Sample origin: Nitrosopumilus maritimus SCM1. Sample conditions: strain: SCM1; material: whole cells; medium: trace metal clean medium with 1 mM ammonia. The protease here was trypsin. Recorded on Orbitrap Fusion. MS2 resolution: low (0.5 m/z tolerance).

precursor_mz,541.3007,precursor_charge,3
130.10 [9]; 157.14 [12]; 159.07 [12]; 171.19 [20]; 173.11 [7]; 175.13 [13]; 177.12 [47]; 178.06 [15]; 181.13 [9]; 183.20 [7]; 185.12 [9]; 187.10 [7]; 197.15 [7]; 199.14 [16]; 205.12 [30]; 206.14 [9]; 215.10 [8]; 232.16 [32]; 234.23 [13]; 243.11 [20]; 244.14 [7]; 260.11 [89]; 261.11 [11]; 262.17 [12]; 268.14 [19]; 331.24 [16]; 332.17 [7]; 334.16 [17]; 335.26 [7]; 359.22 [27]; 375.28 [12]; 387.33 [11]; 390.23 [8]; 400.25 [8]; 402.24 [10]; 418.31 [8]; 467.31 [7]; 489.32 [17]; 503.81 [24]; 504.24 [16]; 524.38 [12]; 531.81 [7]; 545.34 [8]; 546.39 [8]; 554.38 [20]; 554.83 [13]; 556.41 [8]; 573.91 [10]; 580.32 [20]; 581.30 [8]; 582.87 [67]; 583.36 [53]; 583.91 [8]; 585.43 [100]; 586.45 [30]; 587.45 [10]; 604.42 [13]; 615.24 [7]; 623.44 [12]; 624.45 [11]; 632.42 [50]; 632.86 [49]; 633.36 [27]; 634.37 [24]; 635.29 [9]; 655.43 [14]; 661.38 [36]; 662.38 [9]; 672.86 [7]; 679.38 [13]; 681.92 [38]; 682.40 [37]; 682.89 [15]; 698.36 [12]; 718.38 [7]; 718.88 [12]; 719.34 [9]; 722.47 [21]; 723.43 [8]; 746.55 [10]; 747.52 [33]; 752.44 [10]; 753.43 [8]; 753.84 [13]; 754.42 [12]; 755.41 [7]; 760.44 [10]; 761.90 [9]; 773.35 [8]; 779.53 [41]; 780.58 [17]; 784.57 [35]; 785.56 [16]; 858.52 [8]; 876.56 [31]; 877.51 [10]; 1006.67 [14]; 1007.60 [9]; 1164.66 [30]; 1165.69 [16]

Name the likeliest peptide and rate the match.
{"VC(cam)VVGTGGLGHPIISR": "99%"}

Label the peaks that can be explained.
y5 (585.43), b2 (260.11), y12(2+) (582.87), y13(2+) (632.42), y7 (779.53), y14(2+) (681.92), a2 (232.16), y5 M+1 (586.45), y12 (1164.66), b3 (359.22), y10(2+) (503.81), y6 (722.47), y11(2+) (554.38), y7 M+1 (780.58), y12 M+1 (1165.69), a3 (331.24), y10 (1006.67), y1 (175.13), y1-H2O (157.14), y3 (375.28), y2 (262.17), y15(2+) (761.90), y10 M+1 (1007.60), y7(2+) (390.23), y6 M+1 (723.43), y11-H2O(2+) (545.34)

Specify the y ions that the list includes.
y1, y2, y3, y5, y6, y7, y10, y11, y12, y13, y14 and y15.